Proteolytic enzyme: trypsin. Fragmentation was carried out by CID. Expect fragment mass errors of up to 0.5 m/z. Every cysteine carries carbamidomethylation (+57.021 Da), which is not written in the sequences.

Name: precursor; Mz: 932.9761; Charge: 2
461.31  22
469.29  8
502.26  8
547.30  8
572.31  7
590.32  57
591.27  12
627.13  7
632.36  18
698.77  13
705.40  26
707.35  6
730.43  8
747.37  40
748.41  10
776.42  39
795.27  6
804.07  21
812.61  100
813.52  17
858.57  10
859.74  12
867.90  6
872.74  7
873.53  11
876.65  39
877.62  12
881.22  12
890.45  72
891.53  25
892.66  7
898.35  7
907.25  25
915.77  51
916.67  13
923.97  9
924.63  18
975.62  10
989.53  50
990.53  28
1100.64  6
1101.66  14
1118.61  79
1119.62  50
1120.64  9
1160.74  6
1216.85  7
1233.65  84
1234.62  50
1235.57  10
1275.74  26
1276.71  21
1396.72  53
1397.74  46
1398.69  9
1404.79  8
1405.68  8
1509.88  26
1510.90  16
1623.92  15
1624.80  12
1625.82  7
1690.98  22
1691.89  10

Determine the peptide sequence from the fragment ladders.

The precursor, m/z 932.9761 with charge state 2+, has neutral mass 1863.938 Da.

y ladder, read from the C-terminal end, beginning with water plus a proton (19.018):
y? 461.31: +442.29 = a gap of unknown composition
y? 590.32: +129.01 = E
y? 705.40: +115.08 = D
y? 776.42: +71.02 = A
y? 890.45: +114.03 = N
y? 989.53: +99.08 = V
y? 1118.61: +129.08 = E
y? 1233.65: +115.04 = D
y? 1396.72: +163.07 = Y
y? 1509.88: +113.16 = L/I
y? 1623.92: +114.04 = N
Gap between the last y ion and the whole peptide (MH+): 241.02 = tentatively K/Q + L/I, order unknown

In the b series, reading runs from the N-terminus and begins at a proton (1.007):
b? 469.29: +468.28 = a gap of unknown composition
b? 632.36: +163.07 = Y
b? 747.37: +115.01 = D
b? 975.62: +228.25 = tentatively D + L/I, or E + V, or M + P, or N + N, order unknown
b? 1160.74: +185.12 = tentatively A + N, or G + K/Q, order unknown
b? 1275.74: +115.00 = D
b? 1404.79: +129.05 = E
b? 1690.98: +286.19 = a gap of unknown composition
From the last b ion to the whole peptide (MH+, less water): 155.95 = R

These steps get as far as [241.02 Da]NLYDEVNADE[286.19 Da]R, leaving the gaps open. Each L may be isoleucine.

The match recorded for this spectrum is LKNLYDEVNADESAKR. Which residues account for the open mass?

The gap of 241.02 is LK, calculated 241.179.
The gap of 286.19 is SAK, calculated 286.164.
Its calculated mass is 1863.933 Da, and the precursor gives 1863.938.

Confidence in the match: 99%
Fragment ions:
461.31 → y4
590.32 → y5
705.40 → y6
776.42 → y7
890.45 → y8
989.53 → y9
1118.61 → y10
1233.65 → y11
1396.72 → y12
1509.88 → y13
1623.92 → y14
812.61 → y14(2+)
876.65 → y15(2+)
469.29 → b4
632.36 → b5
747.37 → b6
975.62 → b8
1160.74 → b10
1275.74 → b11
1404.79 → b12
1690.98 → b15
873.53 → y8-NH3
1100.64 → y10-H2O
1101.66 → y10-NH3
730.43 → b6-NH3
858.57 → b7-H2O
923.97 → prec-H2O(2+)
591.27 → y5 iso1
748.41 → b6 iso1
891.53 → y8 iso1
990.53 → y9 iso1
1119.62 → y10 iso1
1234.62 → y11 iso1
1276.71 → b11 iso1
1397.74 → y12 iso1
1405.68 → b12 iso1
1510.90 → y13 iso1
1624.80 → y14 iso1
1691.89 → b15 iso1